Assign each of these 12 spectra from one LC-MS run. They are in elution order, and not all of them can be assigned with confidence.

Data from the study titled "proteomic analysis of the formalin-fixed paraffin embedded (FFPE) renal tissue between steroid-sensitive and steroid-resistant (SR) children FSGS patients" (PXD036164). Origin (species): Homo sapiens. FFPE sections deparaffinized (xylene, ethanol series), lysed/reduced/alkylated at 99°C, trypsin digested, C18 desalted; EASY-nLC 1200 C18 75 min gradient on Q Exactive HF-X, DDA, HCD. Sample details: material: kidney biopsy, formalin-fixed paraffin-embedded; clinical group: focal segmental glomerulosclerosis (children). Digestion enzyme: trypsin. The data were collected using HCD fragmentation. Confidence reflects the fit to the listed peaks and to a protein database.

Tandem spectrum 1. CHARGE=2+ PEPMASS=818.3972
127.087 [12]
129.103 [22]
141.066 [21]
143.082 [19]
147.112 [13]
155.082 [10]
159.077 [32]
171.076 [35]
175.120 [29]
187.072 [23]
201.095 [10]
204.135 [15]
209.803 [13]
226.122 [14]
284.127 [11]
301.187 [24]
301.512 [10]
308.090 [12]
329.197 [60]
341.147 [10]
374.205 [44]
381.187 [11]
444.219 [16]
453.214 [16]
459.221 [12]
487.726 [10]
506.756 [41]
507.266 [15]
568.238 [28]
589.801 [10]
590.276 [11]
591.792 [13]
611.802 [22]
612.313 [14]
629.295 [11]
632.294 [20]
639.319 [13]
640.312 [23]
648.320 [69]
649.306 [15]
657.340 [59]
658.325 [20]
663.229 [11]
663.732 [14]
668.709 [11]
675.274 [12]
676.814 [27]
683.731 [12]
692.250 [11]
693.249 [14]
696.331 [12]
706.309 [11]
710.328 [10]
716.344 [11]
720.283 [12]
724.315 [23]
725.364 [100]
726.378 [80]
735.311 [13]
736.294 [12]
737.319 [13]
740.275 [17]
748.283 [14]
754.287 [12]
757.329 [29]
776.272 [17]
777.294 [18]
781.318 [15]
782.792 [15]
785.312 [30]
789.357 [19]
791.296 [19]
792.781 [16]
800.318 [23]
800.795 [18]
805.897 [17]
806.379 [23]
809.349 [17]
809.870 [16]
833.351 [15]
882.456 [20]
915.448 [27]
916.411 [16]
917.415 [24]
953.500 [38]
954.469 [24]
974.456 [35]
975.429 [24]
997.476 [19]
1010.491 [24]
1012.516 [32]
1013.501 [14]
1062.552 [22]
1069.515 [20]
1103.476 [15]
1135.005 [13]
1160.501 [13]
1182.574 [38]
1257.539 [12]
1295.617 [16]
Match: GEPGGP(ox)GADGVPGKDGPR [weak, 40%]
Measured neutral mass: 1634.780 Da
Matched peaks: 175.120 [y1], 329.197 [y3], 444.219 [y4], 726.378 [y7], 1295.617 [y14], 648.320 [y14(2+)], 725.364 [y16(2+)], 187.072 [b2], 284.127 [b3], 341.147 [b4], 568.238 [b7], 754.287 [b9], 612.313 [y6-17], 639.319 [y14-18(2+)], 716.344 [y16-18(2+)], 736.294 [b9-18], 159.077 [a2], 809.870 [precursor-17(2+)]

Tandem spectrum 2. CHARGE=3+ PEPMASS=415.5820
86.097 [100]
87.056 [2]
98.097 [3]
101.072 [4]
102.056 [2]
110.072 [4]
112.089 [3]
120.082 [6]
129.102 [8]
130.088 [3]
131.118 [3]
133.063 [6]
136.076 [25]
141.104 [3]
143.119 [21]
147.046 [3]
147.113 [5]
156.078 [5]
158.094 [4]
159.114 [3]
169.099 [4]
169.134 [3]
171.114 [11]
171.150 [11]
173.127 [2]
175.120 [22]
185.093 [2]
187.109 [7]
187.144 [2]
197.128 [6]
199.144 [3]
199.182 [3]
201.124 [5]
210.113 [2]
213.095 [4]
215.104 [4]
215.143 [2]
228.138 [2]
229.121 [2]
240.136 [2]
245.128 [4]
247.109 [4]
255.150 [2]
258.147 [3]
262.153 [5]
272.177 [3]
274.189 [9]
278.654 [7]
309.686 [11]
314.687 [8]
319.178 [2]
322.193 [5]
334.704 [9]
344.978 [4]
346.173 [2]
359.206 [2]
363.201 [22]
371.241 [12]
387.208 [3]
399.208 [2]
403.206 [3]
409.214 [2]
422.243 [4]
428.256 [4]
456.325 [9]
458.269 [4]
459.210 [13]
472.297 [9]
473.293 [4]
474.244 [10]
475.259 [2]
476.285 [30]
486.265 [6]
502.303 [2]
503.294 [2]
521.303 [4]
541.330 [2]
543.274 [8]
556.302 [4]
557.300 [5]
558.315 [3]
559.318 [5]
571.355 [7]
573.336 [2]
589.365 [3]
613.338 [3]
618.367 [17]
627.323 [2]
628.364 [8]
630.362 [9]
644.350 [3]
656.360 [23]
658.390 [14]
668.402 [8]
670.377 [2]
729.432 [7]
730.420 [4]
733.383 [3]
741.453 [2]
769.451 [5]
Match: VEK(me)DGLILTSR [moderate, 70%] or VEKD(me)GLILTSR [very weak, 15%]
Positional isomers that this scan does not fully resolve.
Measured neutral mass: 1243.724 Da
Matched peaks (first sequence): 175.120 [y1], 262.153 [y2], 363.201 [y3], 476.285 [y4], 589.365 [y5], 573.336 [y10(2+)], 229.121 [b2], 486.265 [b4], 543.274 [b5], 656.360 [b6], 769.451 [b7], 158.094 [y1-17], 245.128 [y2-17], 346.173 [y3-17], 458.269 [y4-18], 571.355 [y5-18], 741.453 [y7-18], 371.241 [y7-18(2+)], 201.124 [a2], 428.256 [K(me)DGL internal], 86.097 [imm. L/I], 102.056 [imm. E], 112.089 [imm. R-17]

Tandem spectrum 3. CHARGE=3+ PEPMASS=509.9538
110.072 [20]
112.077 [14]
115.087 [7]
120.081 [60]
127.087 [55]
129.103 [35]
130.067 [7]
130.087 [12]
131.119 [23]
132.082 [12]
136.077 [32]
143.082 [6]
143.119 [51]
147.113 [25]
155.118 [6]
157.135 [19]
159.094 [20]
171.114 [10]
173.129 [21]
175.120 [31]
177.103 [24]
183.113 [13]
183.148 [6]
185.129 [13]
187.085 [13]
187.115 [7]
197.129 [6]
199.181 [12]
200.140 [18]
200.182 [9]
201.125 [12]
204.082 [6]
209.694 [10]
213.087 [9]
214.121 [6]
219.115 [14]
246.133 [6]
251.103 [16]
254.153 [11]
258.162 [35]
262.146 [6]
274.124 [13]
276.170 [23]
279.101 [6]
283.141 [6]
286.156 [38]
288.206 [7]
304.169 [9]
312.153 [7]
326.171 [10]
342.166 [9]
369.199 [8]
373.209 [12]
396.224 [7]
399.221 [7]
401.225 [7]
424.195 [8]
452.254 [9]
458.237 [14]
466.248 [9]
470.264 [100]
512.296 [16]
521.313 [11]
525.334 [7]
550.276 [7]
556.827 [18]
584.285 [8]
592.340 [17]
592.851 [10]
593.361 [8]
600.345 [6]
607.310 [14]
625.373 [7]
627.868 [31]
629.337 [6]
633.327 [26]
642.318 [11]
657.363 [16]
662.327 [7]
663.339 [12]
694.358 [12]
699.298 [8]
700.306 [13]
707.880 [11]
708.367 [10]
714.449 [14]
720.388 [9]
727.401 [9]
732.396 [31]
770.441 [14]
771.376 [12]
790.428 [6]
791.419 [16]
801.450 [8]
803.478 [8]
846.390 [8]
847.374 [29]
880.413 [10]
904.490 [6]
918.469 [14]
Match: LC(cam)AAAASILGK(me)PADR [weak, 40%]
Measured neutral mass: 1526.840 Da
Matched peaks: 175.120 [y1], 458.237 [y4], 600.345 [y5], 657.363 [y6], 770.441 [y7], 521.313 [y10(2+)], 556.827 [y11(2+)], 592.340 [y12(2+)], 627.868 [y13(2+)], 707.880 [y14(2+)], 274.124 [b2], 512.296 [y10-18(2+)]

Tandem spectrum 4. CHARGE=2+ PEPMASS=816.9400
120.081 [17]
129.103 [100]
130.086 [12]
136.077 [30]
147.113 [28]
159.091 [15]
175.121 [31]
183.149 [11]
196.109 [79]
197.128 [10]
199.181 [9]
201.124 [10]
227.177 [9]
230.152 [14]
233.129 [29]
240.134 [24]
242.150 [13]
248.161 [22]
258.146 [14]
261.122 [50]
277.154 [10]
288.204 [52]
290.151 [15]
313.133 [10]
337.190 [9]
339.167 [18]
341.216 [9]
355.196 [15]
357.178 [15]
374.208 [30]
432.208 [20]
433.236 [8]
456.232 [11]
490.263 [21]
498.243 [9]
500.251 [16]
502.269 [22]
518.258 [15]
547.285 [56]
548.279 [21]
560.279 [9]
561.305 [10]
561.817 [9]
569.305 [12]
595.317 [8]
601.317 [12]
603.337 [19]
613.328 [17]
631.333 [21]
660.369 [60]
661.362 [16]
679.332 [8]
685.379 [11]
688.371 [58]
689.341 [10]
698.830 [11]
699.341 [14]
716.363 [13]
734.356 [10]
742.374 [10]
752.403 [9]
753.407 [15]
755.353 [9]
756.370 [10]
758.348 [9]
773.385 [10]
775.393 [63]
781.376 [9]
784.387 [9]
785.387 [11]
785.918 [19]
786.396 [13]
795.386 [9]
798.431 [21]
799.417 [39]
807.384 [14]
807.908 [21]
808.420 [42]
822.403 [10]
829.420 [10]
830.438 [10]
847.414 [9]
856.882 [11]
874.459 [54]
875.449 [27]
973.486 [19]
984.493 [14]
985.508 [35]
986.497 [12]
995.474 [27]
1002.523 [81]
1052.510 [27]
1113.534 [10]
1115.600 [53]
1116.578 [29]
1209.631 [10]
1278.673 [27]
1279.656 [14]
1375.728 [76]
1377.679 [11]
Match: TK(fo)PYIQVDIGGGQTK [weak, 55%] or (fo)-TKPYIQVDIGGGQTK [very weak, 35%]
Positional isomers that this scan does not fully resolve.
Measured neutral mass: 1631.865 Da
Matched peaks (first sequence): 147.113 [y1], 248.161 [y2], 433.236 [y4], 490.263 [y5], 547.285 [y6], 660.369 [y7], 775.393 [y8], 874.459 [y9], 1002.523 [y10], 1115.600 [y11], 1278.673 [y12], 1375.728 [y13], 688.371 [y13(2+)], 258.146 [b2], 355.196 [b3], 518.258 [b4], 631.333 [b5], 973.486 [b8], 129.103 [y1-18], 130.086 [y1-17], 984.493 [y10-18], 985.508 [y10-17], 240.134 [b2-18], 337.190 [b3-18], 500.251 [b4-18], 613.328 [b5-18], 742.374 [b6-17], 230.152 [a2], 808.420 [precursor-17(2+)], 233.129 [PY-28 internal], 242.150 [IQ internal], 261.122 [PY internal], 277.154 [YI internal], 341.216 [IQV internal], 374.208 [PYI internal], 502.269 [PYIQ internal], 716.363 [PYIQVD internal], 136.077 [imm. Y]

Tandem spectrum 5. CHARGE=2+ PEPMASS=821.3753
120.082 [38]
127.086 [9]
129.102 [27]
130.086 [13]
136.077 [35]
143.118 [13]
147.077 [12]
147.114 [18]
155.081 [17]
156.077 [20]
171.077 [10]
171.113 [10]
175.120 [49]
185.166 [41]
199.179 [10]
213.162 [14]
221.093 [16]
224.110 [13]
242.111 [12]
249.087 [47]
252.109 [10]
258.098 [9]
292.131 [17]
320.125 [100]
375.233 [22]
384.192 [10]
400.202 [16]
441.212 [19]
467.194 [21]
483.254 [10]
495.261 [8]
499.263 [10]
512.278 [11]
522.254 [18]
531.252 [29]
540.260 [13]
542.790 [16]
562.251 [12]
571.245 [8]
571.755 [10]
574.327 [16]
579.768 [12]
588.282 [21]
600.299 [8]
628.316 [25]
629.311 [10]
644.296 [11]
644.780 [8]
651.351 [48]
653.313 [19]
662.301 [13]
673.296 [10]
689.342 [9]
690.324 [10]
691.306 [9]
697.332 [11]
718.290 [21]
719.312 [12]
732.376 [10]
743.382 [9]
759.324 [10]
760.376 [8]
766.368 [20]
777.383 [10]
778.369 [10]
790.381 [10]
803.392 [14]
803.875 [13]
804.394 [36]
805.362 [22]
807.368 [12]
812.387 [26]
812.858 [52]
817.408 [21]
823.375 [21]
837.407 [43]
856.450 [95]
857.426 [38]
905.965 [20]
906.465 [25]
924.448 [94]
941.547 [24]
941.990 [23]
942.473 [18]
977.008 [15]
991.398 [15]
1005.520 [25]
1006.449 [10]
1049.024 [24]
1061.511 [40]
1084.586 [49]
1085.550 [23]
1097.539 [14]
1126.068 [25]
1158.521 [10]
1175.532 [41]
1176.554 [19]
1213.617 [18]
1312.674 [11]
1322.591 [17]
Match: (fo)-GYAFNHSADFETVR [moderate, 80%]
Measured neutral mass: 1640.736 Da
Matched peaks: 175.120 [y1], 375.233 [y3], 651.351 [y5], 766.368 [y6], 837.407 [y7], 924.448 [y8], 1061.511 [y9], 531.252 [y9(2+)], 1175.532 [y10], 588.282 [y10(2+)], 1322.591 [y11], 697.332 [y12(2+)], 249.087 [b2], 320.125 [b3], 467.194 [b4], 718.290 [b6], 991.398 [b9], 522.254 [y9-18(2+)], 1158.521 [y10-17], 579.768 [y10-17(2+)], 221.093 [a2], 292.131 [a3], 812.858 [precursor-17(2+)], 120.082 [imm. F], 136.077 [imm. Y]

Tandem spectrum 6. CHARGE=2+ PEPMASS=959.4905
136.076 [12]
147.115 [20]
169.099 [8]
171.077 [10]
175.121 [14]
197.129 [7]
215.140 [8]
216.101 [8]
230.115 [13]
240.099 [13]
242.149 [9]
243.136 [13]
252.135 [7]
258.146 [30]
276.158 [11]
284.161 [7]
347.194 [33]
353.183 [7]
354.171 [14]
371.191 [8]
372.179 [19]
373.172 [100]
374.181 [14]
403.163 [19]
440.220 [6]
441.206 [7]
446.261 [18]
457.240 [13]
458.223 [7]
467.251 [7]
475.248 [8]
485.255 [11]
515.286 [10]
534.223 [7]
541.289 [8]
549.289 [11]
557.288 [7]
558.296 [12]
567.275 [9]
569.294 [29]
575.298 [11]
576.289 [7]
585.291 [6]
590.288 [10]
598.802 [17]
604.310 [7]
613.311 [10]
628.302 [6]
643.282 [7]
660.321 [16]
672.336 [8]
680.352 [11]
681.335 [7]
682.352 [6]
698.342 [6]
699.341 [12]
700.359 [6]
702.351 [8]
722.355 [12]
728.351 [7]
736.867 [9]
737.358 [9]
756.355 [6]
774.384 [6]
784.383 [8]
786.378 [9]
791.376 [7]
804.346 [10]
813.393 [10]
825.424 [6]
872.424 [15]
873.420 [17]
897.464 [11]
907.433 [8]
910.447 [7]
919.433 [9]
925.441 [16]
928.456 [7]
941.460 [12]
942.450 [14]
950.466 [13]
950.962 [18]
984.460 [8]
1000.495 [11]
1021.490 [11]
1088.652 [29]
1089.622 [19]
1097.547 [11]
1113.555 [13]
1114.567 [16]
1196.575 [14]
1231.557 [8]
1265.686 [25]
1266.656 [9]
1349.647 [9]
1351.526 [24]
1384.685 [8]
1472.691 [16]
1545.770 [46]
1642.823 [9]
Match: K(me)DDPVTNLNNAFEVAEK [weak, 50%] or KDD(me)PVTNLNNAFEVAEK [very weak, 25%] or KD(me)DPVTNLNNAFEVAEK [very weak, 10%]
Positional isomers that this scan does not fully resolve.
Measured neutral mass: 1916.966 Da
Matched peaks (first sequence): 147.115 [y1], 276.158 [y2], 347.194 [y3], 446.261 [y4], 575.298 [y5], 1021.490 [y9], 1349.647 [y12], 1545.770 [y14], 258.146 [b2], 373.172 [b3], 569.294 [b5], 784.383 [b7], 897.464 [b8], 1196.575 [b11], 598.802 [b11(2+)], 672.336 [b12(2+)], 1472.691 [b13], 736.867 [b13(2+)], 786.378 [b14(2+)], 1642.823 [b15], 557.288 [y5-18], 590.288 [b11-17(2+)], 728.351 [b13-17(2+)], 813.393 [b15-17(2+)], 950.466 [precursor-18(2+)], 950.962 [precursor-17(2+)]

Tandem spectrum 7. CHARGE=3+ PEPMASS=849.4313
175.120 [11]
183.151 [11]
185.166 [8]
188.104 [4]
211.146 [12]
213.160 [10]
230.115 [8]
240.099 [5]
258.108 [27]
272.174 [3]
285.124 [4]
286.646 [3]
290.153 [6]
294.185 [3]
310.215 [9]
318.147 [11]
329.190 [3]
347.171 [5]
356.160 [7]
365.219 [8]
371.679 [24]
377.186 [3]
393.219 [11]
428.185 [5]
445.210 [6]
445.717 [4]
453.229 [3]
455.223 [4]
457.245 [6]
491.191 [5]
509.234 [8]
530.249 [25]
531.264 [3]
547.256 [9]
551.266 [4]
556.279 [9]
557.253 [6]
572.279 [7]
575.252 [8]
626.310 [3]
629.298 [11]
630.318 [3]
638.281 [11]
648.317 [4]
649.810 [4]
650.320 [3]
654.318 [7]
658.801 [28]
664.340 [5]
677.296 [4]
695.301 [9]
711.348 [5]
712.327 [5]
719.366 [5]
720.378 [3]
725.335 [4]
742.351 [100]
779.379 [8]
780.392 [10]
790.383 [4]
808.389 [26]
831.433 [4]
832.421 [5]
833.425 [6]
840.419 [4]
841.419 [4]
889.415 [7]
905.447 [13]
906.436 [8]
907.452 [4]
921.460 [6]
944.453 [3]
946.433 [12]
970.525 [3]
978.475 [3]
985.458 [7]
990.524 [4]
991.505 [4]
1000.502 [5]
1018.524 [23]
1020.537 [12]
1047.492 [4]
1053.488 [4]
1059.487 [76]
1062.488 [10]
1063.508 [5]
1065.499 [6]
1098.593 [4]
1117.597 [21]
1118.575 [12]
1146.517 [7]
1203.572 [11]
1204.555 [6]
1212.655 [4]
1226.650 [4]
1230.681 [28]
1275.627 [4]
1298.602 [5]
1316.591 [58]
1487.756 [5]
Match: IVPLP(ox)GPP(ox)GAEGLP(ox)GSP(ox)GFP(ox)GPQGDR [weak, 55%] or IVPLPGP(ox)P(ox)GAEGLP(ox)GSP(ox)GFP(ox)GPQGDR [very weak, 15%]
Positional isomers that this scan does not fully resolve.
Measured neutral mass: 2545.272 Da
Matched peaks (first sequence): 175.120 [y1], 347.171 [y3], 572.279 [y5], 286.646 [y5(2+)], 629.298 [y6], 742.351 [y7], 371.679 [y7(2+)], 889.415 [y8], 445.210 [y8(2+)], 946.433 [y9], 1059.487 [y10], 530.249 [y10(2+)], 1146.517 [y11], 1316.591 [y13], 658.801 [y13(2+)], 1062.488 [y22(2+)], 213.160 [b2], 310.215 [b3], 1117.597 [b12], 1230.681 [b13], 1487.756 [b16], 725.335 [y7-17], 1053.488 [y22-18(2+)], 1212.655 [b13-18], 185.166 [a2], 183.151 [PL-28 internal], 211.146 [PL internal], 240.099 [GAE-18 internal], 258.108 [GAE internal], 318.147 [P(ox)GF internal], 509.234 [P(ox)GPP(ox)GA internal], 575.252 [P(ox)GSP(ox)GF internal]

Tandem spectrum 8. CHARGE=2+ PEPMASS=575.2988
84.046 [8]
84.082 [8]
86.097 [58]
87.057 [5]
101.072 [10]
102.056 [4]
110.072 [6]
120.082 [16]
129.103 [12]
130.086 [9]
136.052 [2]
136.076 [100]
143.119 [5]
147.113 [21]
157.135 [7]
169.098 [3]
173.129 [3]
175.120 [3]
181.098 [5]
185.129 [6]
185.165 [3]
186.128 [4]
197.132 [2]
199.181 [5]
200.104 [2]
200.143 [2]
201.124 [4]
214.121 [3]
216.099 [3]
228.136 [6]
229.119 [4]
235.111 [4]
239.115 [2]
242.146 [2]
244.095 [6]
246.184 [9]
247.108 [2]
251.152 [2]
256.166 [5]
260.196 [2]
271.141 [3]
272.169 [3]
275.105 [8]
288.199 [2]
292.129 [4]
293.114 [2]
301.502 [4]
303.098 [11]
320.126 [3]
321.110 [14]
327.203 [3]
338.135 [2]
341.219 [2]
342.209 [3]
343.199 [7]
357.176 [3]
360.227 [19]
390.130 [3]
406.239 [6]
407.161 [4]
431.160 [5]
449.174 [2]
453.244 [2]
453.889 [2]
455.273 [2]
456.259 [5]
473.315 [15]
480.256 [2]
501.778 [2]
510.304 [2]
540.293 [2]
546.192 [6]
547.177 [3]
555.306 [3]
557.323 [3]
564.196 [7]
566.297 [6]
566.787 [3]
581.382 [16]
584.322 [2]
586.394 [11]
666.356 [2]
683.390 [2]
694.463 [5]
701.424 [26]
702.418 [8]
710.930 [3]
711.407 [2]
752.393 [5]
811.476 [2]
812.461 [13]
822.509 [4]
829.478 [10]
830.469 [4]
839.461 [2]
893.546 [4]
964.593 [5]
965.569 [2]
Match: (fo)-EYQDLLNVK [moderate, 80%]
Measured neutral mass: 1148.583 Da
Matched peaks: 147.113 [y1], 246.184 [y2], 360.227 [y3], 473.315 [y4], 586.394 [y5], 701.424 [y6], 829.478 [y7], 321.110 [b2], 449.174 [b3], 564.196 [b4], 129.103 [y1-18], 130.086 [y1-17], 343.199 [y3-17], 342.209 [y6-18(2+)], 811.476 [y7-18], 812.461 [y7-17], 406.239 [y7-18(2+)], 303.098 [b2-18], 431.160 [b3-18], 546.192 [b4-18], 547.177 [b4-17], 293.114 [a2], 566.297 [precursor-18(2+)], 566.787 [precursor-17(2+)], 201.124 [DL-28 internal], 214.121 [NV internal], 216.099 [QD-28 internal], 228.136 [LN internal], 229.119 [DL internal], 244.095 [QD internal], 292.129 [YQ internal], 327.203 [LNV internal], 341.219 [LLN internal], 357.176 [QDL internal], 407.161 [YQD internal], 84.046 [imm. E-18], 84.082 [imm. K-17], 86.097 [imm. L/I], 87.057 [imm. N], 101.072 [imm. Q], 102.056 [imm. E], 136.076 [imm. Y]

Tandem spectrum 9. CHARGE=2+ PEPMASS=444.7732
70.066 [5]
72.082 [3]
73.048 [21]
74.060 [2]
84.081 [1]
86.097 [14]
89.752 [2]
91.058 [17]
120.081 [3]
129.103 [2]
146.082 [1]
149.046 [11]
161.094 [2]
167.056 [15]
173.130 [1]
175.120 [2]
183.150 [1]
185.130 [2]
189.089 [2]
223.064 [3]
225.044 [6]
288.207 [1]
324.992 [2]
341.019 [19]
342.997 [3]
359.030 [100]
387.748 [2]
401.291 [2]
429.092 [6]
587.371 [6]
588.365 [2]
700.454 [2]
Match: TSIWLLR [strong, 85%]
Monoisotopic mass: 887.5229 Da
Precursor error: +10.1 ppm
Intensity explained: 13%
Bond coverage: 5 of 6
Measured neutral mass: 887.532 Da
Matched peaks: 175.120 [y1], 288.207 [y2], 401.291 [y3], 587.371 [y4], 700.454 [y5], 189.089 [b2], 74.060 [a1], 161.094 [a2], 86.097 [imm. L/I]

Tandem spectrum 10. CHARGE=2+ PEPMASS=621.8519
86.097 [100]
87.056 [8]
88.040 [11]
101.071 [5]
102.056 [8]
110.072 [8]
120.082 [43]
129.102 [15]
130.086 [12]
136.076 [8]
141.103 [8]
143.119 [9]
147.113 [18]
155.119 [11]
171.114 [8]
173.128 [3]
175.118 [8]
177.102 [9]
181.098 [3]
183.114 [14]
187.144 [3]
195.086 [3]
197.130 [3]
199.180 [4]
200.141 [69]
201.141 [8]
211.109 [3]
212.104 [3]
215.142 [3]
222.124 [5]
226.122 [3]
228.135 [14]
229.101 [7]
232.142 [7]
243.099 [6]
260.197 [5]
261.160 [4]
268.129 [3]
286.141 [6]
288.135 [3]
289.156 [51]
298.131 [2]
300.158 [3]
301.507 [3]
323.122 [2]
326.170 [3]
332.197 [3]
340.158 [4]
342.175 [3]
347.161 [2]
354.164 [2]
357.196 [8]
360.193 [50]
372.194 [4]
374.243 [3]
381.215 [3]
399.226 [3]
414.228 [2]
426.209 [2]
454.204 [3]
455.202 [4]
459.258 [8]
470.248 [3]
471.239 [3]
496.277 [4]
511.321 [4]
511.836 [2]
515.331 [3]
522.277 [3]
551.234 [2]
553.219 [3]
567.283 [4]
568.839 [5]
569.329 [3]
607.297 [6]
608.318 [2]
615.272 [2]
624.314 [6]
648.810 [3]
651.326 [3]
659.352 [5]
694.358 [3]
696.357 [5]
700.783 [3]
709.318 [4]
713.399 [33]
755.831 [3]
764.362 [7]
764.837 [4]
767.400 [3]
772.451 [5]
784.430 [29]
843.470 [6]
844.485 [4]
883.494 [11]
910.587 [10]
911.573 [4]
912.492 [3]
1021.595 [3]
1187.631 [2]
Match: (fo)-LFAVAPNQNLK [strong, 90%]
Monoisotopic mass: 1241.6768 Da
Precursor error: +10.0 ppm
Intensity explained: 62%
Bond coverage: 7 of 10
Measured neutral mass: 1241.689 Da
Matched peaks: 147.113 [y1], 260.197 [y2], 374.243 [y3], 713.399 [y6], 357.196 [y6(2+)], 784.430 [y7], 883.494 [y8], 289.156 [b2], 360.193 [b3], 459.258 [b4], 129.102 [y1-18], 130.086 [y1-17], 300.158 [y5-17(2+)], 696.357 [y6-17], 767.400 [y7-17], 342.175 [b3-18], 261.160 [a2], 332.197 [a3], 143.119 [AV-28 internal], 171.114 [AV internal], 200.141 [NL-28 internal], 212.104 [PN internal], 228.135 [NL internal], 454.204 [PNQN internal], 86.097 [imm. L/I], 87.056 [imm. N], 101.071 [imm. Q], 120.082 [imm. F]

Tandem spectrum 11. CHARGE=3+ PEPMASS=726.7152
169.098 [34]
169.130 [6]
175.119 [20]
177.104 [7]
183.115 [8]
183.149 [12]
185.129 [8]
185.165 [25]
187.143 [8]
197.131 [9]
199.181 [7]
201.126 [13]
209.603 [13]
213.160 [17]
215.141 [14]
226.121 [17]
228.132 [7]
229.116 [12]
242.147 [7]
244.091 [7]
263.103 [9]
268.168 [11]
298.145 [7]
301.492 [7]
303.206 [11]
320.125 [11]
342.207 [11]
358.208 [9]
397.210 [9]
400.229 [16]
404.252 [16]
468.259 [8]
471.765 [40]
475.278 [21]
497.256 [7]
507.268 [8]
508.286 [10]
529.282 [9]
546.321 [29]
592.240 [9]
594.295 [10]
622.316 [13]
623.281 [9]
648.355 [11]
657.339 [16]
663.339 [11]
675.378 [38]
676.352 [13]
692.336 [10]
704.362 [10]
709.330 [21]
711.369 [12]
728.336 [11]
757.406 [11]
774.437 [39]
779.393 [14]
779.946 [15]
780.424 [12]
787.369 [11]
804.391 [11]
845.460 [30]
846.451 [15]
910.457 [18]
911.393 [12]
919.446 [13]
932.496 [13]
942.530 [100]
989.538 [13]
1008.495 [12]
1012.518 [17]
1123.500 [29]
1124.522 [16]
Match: LVSQDNFGFDLPAVEAATK(fo)K [moderate, 70%] or LVSQDNFGFDLPAVEAATKK(fo) [very weak, 20%]
Positional isomers that this scan does not fully resolve.
Measured neutral mass: 2177.124 Da
Matched peaks (first sequence): 303.206 [y2], 404.252 [y3], 475.278 [y4], 546.321 [y5], 675.378 [y6], 774.437 [y7], 845.460 [y8], 942.530 [y9], 471.765 [y9(2+)], 213.160 [b2], 804.391 [b7], 1008.495 [b9], 1123.500 [b10], 757.406 [y7-17], 787.369 [b7-17], 185.165 [a2], 169.098 [PA internal], 263.103 [FD internal], 268.168 [PAV internal], 320.125 [GFD internal], 397.210 [DLPA internal]

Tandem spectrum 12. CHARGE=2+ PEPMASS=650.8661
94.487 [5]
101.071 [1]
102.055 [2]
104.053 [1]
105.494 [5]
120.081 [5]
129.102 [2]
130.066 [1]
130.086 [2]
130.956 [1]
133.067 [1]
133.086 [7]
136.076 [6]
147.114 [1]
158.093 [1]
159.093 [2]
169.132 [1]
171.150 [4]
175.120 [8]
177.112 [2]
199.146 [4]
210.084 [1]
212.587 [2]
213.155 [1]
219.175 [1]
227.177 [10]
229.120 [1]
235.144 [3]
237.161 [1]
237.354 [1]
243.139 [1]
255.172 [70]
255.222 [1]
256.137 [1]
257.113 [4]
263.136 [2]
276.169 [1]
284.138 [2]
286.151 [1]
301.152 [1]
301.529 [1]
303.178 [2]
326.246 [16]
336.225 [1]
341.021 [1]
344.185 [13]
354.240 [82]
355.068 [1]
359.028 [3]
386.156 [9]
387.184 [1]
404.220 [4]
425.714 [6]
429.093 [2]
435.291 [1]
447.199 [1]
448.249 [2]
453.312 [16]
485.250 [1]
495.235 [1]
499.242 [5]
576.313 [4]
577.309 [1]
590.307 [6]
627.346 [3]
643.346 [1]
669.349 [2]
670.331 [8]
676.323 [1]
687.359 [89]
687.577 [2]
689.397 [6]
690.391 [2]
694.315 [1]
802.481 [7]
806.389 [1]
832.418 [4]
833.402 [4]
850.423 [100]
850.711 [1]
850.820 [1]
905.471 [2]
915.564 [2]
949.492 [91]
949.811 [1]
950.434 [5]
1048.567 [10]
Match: (fo)-DLELLIQTATR [weak, 40%]
Measured neutral mass: 1299.718 Da
Matched peaks: 175.120 [y1], 276.169 [y2], 448.249 [y4], 576.313 [y5], 689.397 [y6], 802.481 [y7], 915.564 [y8], 257.113 [b2], 386.156 [b3], 499.242 [b4], 158.093 [y1-17], 229.120 [a2], 101.071 [imm. Q], 102.055 [imm. E]